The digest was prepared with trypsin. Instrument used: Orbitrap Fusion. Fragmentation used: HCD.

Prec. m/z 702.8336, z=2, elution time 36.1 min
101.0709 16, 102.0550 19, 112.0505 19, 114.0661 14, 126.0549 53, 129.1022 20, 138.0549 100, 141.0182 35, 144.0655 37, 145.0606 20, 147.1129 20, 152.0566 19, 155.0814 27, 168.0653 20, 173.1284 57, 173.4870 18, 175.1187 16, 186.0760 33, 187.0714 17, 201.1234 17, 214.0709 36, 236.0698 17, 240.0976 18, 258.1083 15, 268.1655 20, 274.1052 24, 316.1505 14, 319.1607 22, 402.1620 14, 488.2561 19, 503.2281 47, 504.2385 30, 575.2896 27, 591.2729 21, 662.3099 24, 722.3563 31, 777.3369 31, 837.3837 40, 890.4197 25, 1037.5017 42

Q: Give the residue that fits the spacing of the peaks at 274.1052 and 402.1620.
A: For a gap of 128.0568, the match is glutamine (Q), with residue mass 128.0586.

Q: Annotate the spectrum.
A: y1 (147.1129); y3 (319.1607); y5 (504.2385); y6 (591.2729); y7 (662.3099); y8 (777.3369); y9 (890.4197); b2 (145.0606); b3 (274.1052); b4 (402.1620); y1-18 (129.1022); Imm-Q (101.0709); Imm-E (102.0550)

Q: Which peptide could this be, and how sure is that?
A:
1. SGEQLIDASGQGDK, confident, 99%

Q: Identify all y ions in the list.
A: y1, y3, y5, y6, y7, y8 and y9.

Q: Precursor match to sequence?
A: With a calculated m/z of 702.8337, the error comes to -0.1 ppm.